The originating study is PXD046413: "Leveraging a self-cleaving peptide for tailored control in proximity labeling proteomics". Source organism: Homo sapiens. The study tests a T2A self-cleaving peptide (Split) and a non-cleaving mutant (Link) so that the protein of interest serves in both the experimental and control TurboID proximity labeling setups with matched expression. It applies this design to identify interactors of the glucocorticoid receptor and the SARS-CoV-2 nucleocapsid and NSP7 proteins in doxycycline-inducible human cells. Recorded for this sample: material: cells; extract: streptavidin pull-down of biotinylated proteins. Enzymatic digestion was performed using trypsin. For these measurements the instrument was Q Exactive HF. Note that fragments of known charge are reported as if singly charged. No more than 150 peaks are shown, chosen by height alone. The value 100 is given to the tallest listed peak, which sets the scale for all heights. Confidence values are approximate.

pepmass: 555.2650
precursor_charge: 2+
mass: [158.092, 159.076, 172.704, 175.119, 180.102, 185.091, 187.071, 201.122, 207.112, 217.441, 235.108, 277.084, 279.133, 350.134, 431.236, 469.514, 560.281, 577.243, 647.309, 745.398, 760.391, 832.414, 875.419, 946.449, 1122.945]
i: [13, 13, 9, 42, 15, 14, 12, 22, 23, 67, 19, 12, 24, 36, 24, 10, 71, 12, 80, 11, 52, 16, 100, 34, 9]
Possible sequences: no confident match